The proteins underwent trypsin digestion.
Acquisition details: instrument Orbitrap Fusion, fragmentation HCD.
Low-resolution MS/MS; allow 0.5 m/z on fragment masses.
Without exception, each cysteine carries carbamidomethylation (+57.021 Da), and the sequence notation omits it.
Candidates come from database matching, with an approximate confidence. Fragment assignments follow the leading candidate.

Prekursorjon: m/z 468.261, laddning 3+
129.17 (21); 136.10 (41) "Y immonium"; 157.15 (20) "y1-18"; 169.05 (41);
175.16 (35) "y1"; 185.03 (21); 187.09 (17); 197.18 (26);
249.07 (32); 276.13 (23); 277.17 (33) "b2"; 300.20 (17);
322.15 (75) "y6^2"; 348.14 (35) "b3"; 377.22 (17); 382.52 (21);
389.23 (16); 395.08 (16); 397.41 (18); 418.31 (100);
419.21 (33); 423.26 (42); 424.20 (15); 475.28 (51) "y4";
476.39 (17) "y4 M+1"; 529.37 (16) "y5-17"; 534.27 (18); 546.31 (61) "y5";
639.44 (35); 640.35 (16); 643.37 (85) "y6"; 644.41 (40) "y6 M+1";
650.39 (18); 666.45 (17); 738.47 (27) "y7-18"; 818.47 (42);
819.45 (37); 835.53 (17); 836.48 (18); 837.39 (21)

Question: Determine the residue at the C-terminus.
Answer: Arginine [R].

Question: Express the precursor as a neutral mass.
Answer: From (m/z − 1.00728) × 3 we get 1401.761 Da.

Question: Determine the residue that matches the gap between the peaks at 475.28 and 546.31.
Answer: Gap of 71.03 observed, consistent with residue mass 71.04 for alanine (A).

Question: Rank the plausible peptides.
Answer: {"LYAIADLPAATQR": "secure, 98%"}